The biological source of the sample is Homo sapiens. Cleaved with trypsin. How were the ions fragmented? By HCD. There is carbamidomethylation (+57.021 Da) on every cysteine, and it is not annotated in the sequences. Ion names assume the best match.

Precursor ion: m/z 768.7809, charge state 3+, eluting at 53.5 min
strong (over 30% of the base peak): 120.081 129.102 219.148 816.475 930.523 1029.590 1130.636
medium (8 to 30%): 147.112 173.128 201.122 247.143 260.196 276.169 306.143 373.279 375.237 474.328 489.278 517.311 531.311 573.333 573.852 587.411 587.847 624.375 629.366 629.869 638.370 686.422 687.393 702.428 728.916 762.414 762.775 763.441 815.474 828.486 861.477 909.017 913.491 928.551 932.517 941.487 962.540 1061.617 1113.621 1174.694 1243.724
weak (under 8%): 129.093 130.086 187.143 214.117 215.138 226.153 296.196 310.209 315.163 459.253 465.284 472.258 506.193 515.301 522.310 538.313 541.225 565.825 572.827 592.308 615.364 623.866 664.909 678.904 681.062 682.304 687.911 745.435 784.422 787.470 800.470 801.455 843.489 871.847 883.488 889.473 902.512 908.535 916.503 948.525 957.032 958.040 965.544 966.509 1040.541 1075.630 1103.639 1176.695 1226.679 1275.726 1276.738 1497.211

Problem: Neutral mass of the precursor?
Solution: 2303.321 Da, calculated as (m/z − 1.00728) × 3.

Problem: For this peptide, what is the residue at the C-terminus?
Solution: The residue is lysine (K).

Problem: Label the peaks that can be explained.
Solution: 120.081 is imm(F), 129.102 is y1-H2O, 130.086 is y1-NH3, 147.112 is y1, 173.128 is internal SI-CO, 187.143 is y3 2+, 201.122 is internal SI, 214.117 is internal VN, 215.138 is internal LT, 219.148 is a2, 226.153 is internal PK, 247.143 is b2, 260.196 is y2, 276.169 is internal FK, 315.163 is internal TVN, 373.279 is y3, 375.237 is b3, 472.258 is b4-NH3, 474.328 is y4, 489.278 is b4, 515.301 is y9 2+, 522.310 is b9-H2O 2+, 531.311 is b9 2+, 565.825 is y10 2+, 573.333 is internal PKFSI, 587.411 is y5, 587.847 is b10 2+, 629.366 is b11-H2O 2+, 629.869 is b11-NH3 2+, 638.370 is b11 2+, 678.904 is y12 2+, 686.422 is internal PKFSIL, 687.911 is b12 2+, 702.428 is y6, 762.775 is p-H2O 3+, 816.475 is y7, 843.489 is b7-H2O, 908.535 is y16 2+, 913.491 is y8-NH3, 930.523 is y8, 948.525 is b8, 957.032 is y17-NH3 2+, 965.544 is y17 2+, 1029.590 is y9, 1061.617 is b9, 1113.621 is y10-NH3, 1130.636 is y10, 1174.694 is b10, 1226.679 is y11-NH3, 1243.724 is y11, 1275.726 is b11

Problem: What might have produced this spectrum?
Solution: VFKNPKFSILTVNNDITLLK
Probability: 99%
Other possibilities: -

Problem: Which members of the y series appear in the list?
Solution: y1, y2, y3, y4, y5, y6, y7, y8, y9, y10, y11, y12, y16 and y17.

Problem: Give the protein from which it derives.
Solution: Chymotrypsinogen B2 (CTRB2, Q6GPI1), residues 106 to 125; it is shared, with other genes numbering 1.